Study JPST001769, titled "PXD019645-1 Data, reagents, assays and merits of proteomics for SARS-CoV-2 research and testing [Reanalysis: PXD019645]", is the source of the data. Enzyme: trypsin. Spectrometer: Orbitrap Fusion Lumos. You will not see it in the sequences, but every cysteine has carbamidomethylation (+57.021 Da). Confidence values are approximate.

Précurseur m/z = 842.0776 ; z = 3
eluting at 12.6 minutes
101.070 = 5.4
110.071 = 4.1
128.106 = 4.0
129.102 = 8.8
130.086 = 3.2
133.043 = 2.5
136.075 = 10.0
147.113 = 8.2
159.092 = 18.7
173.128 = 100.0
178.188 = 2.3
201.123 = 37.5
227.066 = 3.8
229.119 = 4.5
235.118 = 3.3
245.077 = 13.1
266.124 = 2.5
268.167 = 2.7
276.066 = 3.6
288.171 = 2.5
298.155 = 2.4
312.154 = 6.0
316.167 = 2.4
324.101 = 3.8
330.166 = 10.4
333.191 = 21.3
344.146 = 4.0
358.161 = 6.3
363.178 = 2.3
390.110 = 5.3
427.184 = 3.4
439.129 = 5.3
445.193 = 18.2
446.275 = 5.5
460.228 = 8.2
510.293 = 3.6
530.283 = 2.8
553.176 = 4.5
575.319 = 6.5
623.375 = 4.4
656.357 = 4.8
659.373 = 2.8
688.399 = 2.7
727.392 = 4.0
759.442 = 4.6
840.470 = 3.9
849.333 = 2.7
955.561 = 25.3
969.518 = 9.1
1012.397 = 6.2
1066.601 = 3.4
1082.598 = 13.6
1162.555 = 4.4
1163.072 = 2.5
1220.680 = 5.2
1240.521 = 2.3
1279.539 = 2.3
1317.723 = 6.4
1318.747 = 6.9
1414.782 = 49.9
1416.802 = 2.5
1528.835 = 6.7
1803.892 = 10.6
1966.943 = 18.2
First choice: TVEDIYCDNPPHQPVAIELWK
ID confidence: confident, 99%
Modifications: only the fixed ones; Error: +0.2 ppm; Bonds covered: 16 of 20; Neutral mass: 2523.211 Da
Assigned peaks:
mz,ion
101.070,imm(Q)
110.071,imm(H)
129.102,y1-H2O
130.086,y1-NH3
133.043,imm(C(cam))
136.075,imm(Y)
147.113,y1
159.092,imm(W)
173.128,a2
201.123,b2
227.066,ED-H2O internal
229.119,VE internal
235.118,PH internal
245.077,ED internal
266.124,HQ internal
268.167,PVA internal
276.066,CD internal
312.154,b3-H2O
316.167,y2-NH3
324.101,YC internal
330.166,b3
333.191,y2
344.146,VED internal
358.161,EDI internal
363.178,PHQ internal
390.110,CDN internal
427.184,b4-H2O
439.129,YCD internal
445.193,b4
446.275,y3
460.228,PPHQ internal
510.293,PVAIE internal
575.319,y4
623.375,PVAIEL internal
659.373,y11++
688.399,y5
759.442,y6
955.561,y8
1066.601,y9-NH3
1162.555,y19++
1220.680,y10
1317.723,y11
1414.782,y12
1528.835,y13
1803.892,y15
1966.943,y16